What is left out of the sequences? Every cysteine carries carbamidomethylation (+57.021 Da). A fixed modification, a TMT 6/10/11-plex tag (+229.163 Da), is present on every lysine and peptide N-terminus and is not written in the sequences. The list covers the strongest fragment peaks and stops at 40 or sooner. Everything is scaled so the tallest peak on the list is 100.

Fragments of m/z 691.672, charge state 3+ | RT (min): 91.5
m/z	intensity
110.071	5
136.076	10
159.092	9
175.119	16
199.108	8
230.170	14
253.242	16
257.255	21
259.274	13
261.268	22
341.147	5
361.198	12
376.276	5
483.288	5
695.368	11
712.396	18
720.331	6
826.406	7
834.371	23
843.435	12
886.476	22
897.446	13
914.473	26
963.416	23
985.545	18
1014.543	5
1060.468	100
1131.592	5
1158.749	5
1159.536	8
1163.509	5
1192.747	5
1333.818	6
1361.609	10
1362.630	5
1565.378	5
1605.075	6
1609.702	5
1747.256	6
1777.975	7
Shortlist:
1. RNPDMAVPENTEEWR	0.99
Elemental formula: C85[13C]4H138N25[15N]O29S | Calculated mass: 2071.9948 Da | Share of listed intensity explained: 65% | Bond coverage: 9 of 14 | Species: Mytilus galloprovincialis | Measured neutral mass: 2071.994 Da
Annotated peaks: 159.092 [imm(W)], 175.119 [y1+], 230.170 [intact tag], 341.147 [internal PEN], 361.198 [y2+], 483.288 [b2-NH3+], 695.368 [b4-NH3+], 712.396 [b4+], 720.331 [y5+], 826.406 [b5-NH3+], 834.371 [y6+], 843.435 [b5+], 886.476 [a6+], 897.446 [b6-NH3+], 914.473 [b6+], 963.416 [y7+], 1060.468 [y8+], 1159.536 [y9+], 1361.609 [y11+]

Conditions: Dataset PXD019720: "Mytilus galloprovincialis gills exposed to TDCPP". Origin (species): Mytilus galloprovincialis. Recorded for this sample: run type: fraction series; material: gills; mixed conditions: control, solvent control (acetone) and TDCPP 10 µg/L at 7 and 28 days; extract: high pH reversed-phase peptide fraction; fraction: fraction 2. Proteolysis was carried out with trypsin. MS/MS acquired on LTQ Orbitrap Elite.